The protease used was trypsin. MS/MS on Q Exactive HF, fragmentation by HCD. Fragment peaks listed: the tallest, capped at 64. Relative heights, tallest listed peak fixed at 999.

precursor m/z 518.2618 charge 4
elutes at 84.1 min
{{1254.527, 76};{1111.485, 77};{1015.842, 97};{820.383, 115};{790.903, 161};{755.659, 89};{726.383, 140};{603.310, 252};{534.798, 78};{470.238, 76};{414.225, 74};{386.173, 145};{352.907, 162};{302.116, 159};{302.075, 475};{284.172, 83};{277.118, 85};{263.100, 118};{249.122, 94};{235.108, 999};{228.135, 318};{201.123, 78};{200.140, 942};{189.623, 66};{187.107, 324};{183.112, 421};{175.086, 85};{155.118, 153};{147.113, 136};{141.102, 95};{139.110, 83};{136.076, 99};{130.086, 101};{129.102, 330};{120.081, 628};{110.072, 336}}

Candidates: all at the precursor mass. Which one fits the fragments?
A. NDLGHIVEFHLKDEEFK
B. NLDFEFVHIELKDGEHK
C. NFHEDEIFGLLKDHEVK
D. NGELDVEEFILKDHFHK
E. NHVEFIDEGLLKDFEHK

Answer: B
Match counts for b and y ions: 1 for A, 8 for B, 1 for C, 2 for D and 2 for E.

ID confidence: very high
What each peak is: 200.140 is a2, 120.081 is imm(F), 110.072 is imm(H), 129.102 is y1-H2O, 228.135 is b2, 603.310 is y10++, 790.903 is y13++, 726.383 is y12++, 147.113 is y1, 130.086 is y1-NH3, 249.122 is internal FE-CO, 277.118 is internal FE, 284.172 is y2, 534.798 is y9++, 470.238 is y4